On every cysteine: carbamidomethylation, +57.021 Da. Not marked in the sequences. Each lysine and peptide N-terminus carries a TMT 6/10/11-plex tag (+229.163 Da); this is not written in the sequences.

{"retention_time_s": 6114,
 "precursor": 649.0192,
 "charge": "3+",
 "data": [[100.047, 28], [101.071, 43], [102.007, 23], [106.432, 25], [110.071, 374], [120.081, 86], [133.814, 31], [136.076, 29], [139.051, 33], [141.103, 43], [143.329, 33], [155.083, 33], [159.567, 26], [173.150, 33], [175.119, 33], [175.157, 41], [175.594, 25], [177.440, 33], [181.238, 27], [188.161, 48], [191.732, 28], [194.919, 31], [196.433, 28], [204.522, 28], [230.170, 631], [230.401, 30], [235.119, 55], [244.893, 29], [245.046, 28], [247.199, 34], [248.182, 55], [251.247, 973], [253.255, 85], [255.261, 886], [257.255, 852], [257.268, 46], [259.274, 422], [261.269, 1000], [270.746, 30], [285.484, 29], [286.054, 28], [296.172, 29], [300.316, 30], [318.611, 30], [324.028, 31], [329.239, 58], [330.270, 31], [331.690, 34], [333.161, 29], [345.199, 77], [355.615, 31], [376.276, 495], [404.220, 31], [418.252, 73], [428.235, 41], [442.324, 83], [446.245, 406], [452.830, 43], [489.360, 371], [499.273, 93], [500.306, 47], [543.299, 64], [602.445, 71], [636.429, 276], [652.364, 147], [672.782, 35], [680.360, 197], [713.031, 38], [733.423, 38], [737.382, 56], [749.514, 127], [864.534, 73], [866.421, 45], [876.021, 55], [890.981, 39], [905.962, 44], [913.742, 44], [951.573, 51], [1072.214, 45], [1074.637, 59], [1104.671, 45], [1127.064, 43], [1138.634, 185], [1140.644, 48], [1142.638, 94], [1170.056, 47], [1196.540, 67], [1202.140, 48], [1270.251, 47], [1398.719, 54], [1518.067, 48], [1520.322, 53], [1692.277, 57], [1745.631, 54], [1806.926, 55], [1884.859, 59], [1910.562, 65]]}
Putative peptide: DTPHGEQSDLFIK
Conf.: 99%
Modifications: only the fixed ones; Theoretical neutral mass: 1944.0358 Da; Error: -0.0 ppm; Share of listed intensity explained: 34%; From protein: Serine/threonine-protein phosphatase 2A regulatory subunit B (MGAL_10B047844, A0A8B6FBA1); Protein positions: 49-61; Organism: Mytilus galloprovincialis; Precursor neutral mass: 1944.036 Da; Order taken from the database: none
Marked peaks: {"101.071": "imm Q", "110.071": "imm H", "120.081": "imm F", "230.170": "tag ion", "345.199": "b1", "376.276": "y1", "418.252": "a2", "428.235": "b2-H2O", "446.245": "b2", "489.360": "y2", "543.299": "b3", "636.429": "y3", "652.364": "a4", "680.360": "b4", "737.382": "b5", "749.514": "y4", "864.534": "y5", "866.421": "b6", "951.573": "y6", "1196.540": "b9"}

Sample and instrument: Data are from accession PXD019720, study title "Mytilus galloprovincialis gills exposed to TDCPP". Species: Mytilus galloprovincialis. Conditions of this sample: run type: fraction series; material: gills; mixed conditions: control, solvent control (acetone) and TDCPP 10 µg/L at 7 and 28 days; extract: high pH reversed-phase peptide fraction; fraction: fraction 5. Proteolysis: trypsin. These spectra were measured on LTQ Orbitrap Elite.